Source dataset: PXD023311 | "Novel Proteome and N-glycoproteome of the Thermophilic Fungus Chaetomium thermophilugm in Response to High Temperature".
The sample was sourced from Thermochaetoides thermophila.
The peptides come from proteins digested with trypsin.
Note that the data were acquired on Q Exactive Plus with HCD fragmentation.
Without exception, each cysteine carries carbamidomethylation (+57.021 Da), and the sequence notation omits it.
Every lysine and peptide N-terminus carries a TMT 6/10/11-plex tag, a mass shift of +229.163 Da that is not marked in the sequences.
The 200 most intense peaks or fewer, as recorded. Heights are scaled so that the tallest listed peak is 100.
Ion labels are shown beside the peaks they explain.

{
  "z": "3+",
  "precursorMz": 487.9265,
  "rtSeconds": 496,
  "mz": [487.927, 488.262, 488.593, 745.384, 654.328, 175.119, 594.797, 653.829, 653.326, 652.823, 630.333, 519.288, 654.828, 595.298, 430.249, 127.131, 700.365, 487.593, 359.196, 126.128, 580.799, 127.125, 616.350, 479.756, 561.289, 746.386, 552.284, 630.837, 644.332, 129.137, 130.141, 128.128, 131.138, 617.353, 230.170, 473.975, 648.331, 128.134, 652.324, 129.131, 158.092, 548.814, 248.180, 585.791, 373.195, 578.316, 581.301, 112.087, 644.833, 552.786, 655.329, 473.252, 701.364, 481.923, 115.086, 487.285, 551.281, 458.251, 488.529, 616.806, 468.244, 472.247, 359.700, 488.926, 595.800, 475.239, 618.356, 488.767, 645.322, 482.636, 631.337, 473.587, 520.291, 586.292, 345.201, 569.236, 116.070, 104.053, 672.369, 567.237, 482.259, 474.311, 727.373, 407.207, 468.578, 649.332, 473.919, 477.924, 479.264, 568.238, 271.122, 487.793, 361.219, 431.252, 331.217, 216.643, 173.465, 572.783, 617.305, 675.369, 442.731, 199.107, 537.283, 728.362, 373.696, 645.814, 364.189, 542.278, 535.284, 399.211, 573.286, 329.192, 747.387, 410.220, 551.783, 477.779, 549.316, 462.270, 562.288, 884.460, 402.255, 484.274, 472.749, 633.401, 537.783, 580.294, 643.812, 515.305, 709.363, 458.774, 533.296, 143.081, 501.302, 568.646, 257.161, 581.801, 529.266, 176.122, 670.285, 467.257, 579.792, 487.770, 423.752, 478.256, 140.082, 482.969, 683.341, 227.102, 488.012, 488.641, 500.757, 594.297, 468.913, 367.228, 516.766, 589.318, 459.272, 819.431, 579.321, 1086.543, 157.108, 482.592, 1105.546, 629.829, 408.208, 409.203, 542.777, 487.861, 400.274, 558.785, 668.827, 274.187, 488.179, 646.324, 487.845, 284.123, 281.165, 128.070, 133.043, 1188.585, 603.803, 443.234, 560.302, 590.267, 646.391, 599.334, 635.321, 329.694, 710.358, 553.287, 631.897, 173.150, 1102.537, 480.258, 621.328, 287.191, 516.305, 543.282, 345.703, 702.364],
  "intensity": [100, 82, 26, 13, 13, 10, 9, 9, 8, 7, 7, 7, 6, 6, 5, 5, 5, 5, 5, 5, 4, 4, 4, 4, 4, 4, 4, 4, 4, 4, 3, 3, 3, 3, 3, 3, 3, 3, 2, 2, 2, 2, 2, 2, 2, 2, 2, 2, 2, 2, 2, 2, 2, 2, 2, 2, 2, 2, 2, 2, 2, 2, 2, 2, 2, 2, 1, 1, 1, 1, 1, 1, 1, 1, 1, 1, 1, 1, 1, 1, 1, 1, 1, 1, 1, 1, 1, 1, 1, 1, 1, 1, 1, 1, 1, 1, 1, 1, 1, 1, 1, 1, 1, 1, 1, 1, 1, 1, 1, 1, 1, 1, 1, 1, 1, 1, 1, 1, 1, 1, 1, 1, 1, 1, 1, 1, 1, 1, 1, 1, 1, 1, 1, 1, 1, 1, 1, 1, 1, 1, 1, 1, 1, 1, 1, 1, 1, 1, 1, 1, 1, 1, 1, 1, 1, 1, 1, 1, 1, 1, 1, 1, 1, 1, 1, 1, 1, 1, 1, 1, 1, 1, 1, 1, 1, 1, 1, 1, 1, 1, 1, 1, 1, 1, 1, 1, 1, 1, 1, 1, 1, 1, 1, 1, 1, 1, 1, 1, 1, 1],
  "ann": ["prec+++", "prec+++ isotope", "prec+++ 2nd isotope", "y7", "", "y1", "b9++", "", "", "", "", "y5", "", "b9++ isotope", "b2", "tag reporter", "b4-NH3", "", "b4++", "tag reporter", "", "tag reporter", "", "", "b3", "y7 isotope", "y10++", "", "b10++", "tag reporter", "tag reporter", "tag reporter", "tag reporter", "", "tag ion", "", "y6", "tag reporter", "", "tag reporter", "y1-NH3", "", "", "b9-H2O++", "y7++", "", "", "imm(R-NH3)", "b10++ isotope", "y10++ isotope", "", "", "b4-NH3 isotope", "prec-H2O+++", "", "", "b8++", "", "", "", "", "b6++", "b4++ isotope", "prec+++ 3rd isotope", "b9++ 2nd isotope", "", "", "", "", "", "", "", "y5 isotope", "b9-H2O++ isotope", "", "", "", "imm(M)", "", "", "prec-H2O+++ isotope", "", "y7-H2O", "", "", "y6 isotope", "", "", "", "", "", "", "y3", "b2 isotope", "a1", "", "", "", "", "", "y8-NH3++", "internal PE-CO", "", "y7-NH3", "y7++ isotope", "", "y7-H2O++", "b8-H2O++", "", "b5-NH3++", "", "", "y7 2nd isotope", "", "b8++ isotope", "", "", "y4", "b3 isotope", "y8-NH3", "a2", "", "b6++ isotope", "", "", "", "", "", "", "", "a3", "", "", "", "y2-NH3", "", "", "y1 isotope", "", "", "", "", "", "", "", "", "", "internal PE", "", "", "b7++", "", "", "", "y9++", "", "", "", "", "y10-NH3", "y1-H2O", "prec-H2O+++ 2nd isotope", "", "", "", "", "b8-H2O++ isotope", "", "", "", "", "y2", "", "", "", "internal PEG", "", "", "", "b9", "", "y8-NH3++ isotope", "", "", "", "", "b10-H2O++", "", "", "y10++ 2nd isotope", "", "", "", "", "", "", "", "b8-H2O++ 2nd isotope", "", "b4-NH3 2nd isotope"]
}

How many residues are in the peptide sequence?
Residue count: 11.

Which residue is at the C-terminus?
Arginine (R).

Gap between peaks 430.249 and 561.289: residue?
The spacing comes out at 131.040. That corresponds to methionine (M), residue mass 131.040.

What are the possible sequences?
EAMRPEGTSVR
Estimated confidence: very strong
Alternatives: none

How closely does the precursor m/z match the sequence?
The calculated m/z comes out at 487.9276, for an error of -2.2 ppm.